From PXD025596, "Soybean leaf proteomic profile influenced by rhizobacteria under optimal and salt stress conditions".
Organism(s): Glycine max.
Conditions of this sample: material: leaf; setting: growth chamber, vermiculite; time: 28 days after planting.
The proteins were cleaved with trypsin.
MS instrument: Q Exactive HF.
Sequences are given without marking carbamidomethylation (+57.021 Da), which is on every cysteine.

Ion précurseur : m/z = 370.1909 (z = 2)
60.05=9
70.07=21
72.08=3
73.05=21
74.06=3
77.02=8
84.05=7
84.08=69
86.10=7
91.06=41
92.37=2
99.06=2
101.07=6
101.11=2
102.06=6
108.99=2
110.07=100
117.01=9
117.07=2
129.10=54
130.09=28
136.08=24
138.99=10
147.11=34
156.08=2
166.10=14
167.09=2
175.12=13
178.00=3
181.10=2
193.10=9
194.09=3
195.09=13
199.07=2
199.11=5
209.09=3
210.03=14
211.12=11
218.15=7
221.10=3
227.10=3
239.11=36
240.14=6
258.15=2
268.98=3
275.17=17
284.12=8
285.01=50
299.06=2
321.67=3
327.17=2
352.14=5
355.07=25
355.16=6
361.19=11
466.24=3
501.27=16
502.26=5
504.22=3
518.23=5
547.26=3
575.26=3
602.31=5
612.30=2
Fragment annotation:
  147.11 y(1) +K
  218.15 y(2) +A
  275.17 y(3) +G
  501.27 y(5) +PE
  602.31 y(6) +T
  239.11 b(2) +HT
  129.10 y(1)-H2O
  130.09 y(1)-NH3
  258.15 y(3)-NH3
  221.10 b(2)-H2O
  504.22 b(5)-H2O
  575.26 b(6)-H2O
  211.12 a(2)
  361.19 precursor-H2O 2+
  284.12 int(PEG)
  355.16 int(PEGA)
  70.07 P immonium
  74.06 T immonium
  84.05 E-H2O immonium
  84.08 K-NH3 immonium
  101.11 K immonium
  102.06 E immonium
  110.07 H immonium
Rank 1: HTPEGAK (prob. 99%)
Modifications: none | Elemental formula: C31H50N10O11 | Precursor error: +1.6 ppm | Backbone bonds with an ion: 5 of 6 | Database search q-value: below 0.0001 | Precursor neutral mass: 738.367 Da | Order not fixed by the main ion series: P3-E4